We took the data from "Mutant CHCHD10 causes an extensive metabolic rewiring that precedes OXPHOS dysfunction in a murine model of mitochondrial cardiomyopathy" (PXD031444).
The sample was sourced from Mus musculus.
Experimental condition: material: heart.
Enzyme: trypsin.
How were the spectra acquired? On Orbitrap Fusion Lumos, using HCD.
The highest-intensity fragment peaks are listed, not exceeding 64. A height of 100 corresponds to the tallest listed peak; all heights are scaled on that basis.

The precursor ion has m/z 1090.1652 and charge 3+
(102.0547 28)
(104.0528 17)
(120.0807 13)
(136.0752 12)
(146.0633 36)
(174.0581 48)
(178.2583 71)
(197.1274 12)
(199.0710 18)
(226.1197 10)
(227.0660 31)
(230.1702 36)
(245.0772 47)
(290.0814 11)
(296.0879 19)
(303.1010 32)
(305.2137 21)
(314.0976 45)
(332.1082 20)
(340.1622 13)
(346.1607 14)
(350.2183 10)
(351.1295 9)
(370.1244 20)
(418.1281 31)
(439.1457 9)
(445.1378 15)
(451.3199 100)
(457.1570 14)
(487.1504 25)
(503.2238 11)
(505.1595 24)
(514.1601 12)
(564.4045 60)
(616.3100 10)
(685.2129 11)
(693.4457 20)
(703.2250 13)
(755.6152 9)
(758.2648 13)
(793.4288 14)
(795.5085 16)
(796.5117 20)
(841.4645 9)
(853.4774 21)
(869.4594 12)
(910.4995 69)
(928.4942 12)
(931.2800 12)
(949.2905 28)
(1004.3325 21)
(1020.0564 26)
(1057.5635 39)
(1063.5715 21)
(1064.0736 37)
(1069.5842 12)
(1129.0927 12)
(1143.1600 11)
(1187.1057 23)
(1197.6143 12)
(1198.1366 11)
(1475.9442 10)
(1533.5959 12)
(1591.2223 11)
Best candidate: [Acetyl]-MEDSMDM[Oxidation]NMSPLRPQNYLFGC[Carbamidomethyl]ELK[TMTpro] 65% or [Acetyl]-MEDSM[Oxidation]DMNMSPLRPQNYLFGC[Carbamidomethyl]ELK[TMTpro] 30%
The peaks do not settle the modification site.
From protein: Nucleophosmin (Npm1, Q5BL09)
Observed mass: 3267.474 Da
Fragment assignments (top candidate): 102.05 (Imm-E); 104.05 (Imm-M); 120.08 (Imm-F); 136.08 (Imm-Y); 146.06 (a1); 174.06 (b1); 226.12 (internal PQ); 227.07 (internal ED-H2O); 245.08 (internal ED); 290.08 (internal C[Carbamidomethyl]E); 303.10 (b2); 305.21 (whole tag); 314.10 (internal EDS-H2O); 332.11 (internal EDS); 340.16 (internal PQN); 418.13 (b3); 451.32 (y1); 487.15 (b4-H2O); 503.22 (internal PQNY); 505.16 (b4); 564.40 (y2); 616.31 (internal PQNYL); 693.45 (y3); 853.48 (y4); 910.50 (y5); 1020.06 (y14++); 1057.56 (y6); 1063.57 (y15++); 1064.07 (y15++ isotope); 1129.09 (y16++)